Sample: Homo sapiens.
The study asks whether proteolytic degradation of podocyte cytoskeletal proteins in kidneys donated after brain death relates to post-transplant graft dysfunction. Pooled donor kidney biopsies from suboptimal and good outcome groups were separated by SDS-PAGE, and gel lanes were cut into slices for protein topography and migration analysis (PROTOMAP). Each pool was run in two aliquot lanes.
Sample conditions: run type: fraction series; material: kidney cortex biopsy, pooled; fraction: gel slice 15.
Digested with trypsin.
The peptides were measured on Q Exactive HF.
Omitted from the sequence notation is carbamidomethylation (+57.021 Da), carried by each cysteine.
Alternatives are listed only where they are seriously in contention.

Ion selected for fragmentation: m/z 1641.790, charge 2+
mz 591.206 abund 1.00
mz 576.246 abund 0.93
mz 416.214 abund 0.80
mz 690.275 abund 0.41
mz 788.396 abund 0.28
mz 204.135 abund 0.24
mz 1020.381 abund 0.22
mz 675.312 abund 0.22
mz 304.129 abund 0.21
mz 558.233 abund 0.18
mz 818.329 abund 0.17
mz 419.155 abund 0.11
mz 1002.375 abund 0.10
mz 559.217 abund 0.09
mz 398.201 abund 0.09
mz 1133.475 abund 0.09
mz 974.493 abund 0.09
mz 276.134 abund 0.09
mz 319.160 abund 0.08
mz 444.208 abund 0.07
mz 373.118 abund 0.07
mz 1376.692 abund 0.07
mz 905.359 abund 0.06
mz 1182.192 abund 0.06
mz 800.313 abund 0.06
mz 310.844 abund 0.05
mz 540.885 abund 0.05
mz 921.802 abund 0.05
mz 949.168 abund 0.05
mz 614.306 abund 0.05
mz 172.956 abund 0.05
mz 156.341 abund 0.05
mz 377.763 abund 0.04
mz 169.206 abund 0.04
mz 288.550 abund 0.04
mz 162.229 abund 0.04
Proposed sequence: (+26.02)-NYDGDVQSDILAQGFGSLGLMTSVLVCPDGK
Reliability: 90%
PTMs: an acetaldehyde adduct on the N-terminus
Monoisotopic mass: 3281.5584 Da
Cleavages seen: 16 of 30
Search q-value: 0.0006
From protein: Isocitrate dehydrogenase [NADP], mitochondrial (IDH2, P48735)
Observed mass: 3281.565 Da
Assignments:
204.14 → y2
276.13 → a2
304.13 → b2
319.16 → y3
373.12 → internal CPD
398.20 → y4-H2O
416.21 → y4
419.16 → b3
444.21 → internal QSDI
558.23 → y5-H2O
559.22 → y5-NH3
576.25 → y5
591.21 → b5
675.31 → y6
690.28 → b6
788.40 → y7
800.31 → b7-H2O
818.33 → b7
905.36 → b8
974.49 → y9
1002.38 → b9-H2O
1020.38 → b9
1133.48 → b10
1376.69 → y13